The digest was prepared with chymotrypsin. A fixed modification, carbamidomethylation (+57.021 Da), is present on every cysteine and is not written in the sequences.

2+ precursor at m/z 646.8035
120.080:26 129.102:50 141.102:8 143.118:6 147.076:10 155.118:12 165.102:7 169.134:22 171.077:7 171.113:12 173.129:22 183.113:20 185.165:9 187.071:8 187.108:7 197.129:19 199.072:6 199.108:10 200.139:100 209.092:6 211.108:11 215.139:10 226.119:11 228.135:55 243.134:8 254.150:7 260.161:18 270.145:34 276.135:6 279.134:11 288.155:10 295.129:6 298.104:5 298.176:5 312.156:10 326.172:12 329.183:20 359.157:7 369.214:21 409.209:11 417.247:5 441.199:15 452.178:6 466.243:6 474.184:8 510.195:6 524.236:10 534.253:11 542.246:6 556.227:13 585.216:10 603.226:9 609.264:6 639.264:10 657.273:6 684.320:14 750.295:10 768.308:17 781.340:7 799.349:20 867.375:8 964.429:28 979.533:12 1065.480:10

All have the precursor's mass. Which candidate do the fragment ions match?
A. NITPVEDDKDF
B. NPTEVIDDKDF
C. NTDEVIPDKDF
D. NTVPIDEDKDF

Chosen: A (NITPVEDDKDF).

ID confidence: confident
Interpreted peaks:
409.209 y3
524.236 y4
639.264 y5
768.308 y6
867.375 y7
964.429 y8
1065.480 y9
228.135 b2
329.183 b3
750.295 y6-H2O
211.108 b2-NH3
312.156 b3-NH3
200.139 a2
298.176 internal TPV
326.172 internal PVE
359.157 internal DDK
441.199 internal PVED
474.184 internal DDKD
556.227 internal PVEDD
684.320 internal PVEDDK
120.080 imm(F)